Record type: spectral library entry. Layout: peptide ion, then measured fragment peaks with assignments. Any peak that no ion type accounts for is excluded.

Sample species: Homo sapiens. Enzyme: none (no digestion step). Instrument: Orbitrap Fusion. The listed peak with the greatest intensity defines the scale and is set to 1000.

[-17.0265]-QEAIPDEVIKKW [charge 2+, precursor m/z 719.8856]
159.092;20 "imm W"
205.097;44 "y1"
213.087;105 "a2"
229.119;13 "int EV"
241.082;39 "b2"
242.186;89 "int IK"
245.077;14 "int DE"
257.198;102 "int KK"
284.125;85 "a3"
312.119;189 "b3"
316.168;14 "y2-NH3"
333.193;177 "y2"
342.130;304 "int PDE"
344.146;51 "int DEV"
370.282;36 "int IKK"
397.209;194 "a4"
425.205;28 "b4"
441.199;521 "int PDEV"
457.229;13 "int DEVI"
461.288;252 "y3"
507.786;471 "y8 2+"
554.283;267 "int PDEVI"
564.327;13 "y9 2+"
574.371;99 "y4"
673.442;62 "y5"
682.378;195 "int PDEVIK"
802.482;107 "y6"
917.510;110 "y7"
996.556;93 "y8-H2O"
1014.564;1000 "y8"
P(correct): 99%

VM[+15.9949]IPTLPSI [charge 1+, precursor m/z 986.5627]
247.111;1000 "b2"
294.182;331 "int IPT-H2O"
312.193;310 "int IPT"
316.187;792 "y3"
360.196;861 "b3"
494.302;211 "b5-CH4SO"
540.286;244 "b5-H2O"
558.296;459 "b5"
627.374;342 "y6"
P(correct): 99%